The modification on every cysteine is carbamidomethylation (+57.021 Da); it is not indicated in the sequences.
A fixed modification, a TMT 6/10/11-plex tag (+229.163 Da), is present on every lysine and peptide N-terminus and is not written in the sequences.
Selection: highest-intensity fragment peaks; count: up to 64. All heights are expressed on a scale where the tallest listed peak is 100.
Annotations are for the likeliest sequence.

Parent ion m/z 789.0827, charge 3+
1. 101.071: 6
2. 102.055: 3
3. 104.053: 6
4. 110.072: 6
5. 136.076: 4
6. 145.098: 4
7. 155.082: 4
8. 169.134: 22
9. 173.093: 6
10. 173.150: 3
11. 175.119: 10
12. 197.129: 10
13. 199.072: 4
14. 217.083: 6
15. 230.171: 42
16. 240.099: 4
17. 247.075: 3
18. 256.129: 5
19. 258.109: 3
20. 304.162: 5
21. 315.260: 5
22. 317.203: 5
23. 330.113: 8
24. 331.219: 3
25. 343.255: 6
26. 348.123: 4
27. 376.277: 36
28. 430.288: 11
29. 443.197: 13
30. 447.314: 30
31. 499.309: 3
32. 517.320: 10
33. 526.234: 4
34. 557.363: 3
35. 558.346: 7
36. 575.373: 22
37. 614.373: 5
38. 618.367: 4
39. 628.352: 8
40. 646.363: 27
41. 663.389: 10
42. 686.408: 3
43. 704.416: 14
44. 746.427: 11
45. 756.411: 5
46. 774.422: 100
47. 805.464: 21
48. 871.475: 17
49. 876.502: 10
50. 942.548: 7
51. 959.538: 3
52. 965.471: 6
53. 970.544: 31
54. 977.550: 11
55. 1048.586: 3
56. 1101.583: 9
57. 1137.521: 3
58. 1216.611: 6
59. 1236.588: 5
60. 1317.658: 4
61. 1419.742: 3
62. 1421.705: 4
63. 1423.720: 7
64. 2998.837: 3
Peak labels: 376.28 (y1+), 447.31 (y2+), 575.37 (y3+), 704.42 (y4+), 805.46 (y5+), 876.50 (y6+), 977.55 (y7+), 1048.59 (y8+), 317.20 (b1+), 430.29 (b2+), 517.32 (b3+), 646.36 (b4+), 774.42 (b5+), 871.48 (b6+), 970.54 (b7+), 1101.58 (b8+), 1216.61 (b9+), 1317.66 (b10+), 557.36 (y3-H2O+), 558.35 (y3-NH3+), 686.41 (y4-H2O+), 959.54 (y7-H2O+), 499.31 (b3-H2O+), 628.35 (b4-H2O+), 756.41 (b5-H2O+), 618.37 (a4+), 746.43 (a5+), 942.55 (a7+), 145.10 (int(TA-CO)), 155.08 (int(TA-H2O)), 169.13 (int(PV-CO)), 173.09 (int(TA)), 197.13 (int(PV)), 199.07 (int(SE-H2O)), 217.08 (int(SE)), 240.10 (int(EQ-H2O)), 247.08 (int(MD)), 258.11 (int(EQ)), 330.11 (int(MDT-H2O)), 348.12 (int(MDT)), 443.20 (int(PVMD)), 101.07 (imm. Q), 102.06 (imm. E), 104.05 (imm. M), 230.17 (cleaved tag)
Candidate peptides:
- SLSEQPVMDTATATEQAK [confident]
Modified residues: only the fixed ones; Calculated mass: 2364.2248 Da; Precursor error: +0.6 ppm; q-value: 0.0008; Species: Homo sapiens; Neutral mass: 2364.226 Da; Stretches of unproven order: none

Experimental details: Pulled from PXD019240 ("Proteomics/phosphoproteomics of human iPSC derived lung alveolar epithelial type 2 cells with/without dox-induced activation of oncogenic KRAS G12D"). Taxonomy: Homo sapiens. The sample: strain: iPSC line with NKX2-1 GFP and SFTPC tdTomato reporters; material: iPSC-derived alveolar epithelial type 2 cells; genotype: doxycycline-inducible KRAS G12D in AAVS1; extract: whole proteome; tmt mix: doxycycline vs vehicle. The protein sample was treated with trypsin for digestion. The mass spectrometer used for acquisition was Q Exactive HF-X. Processing: isotope clusters collapsed and converted to charge 1; other peaks left as measured.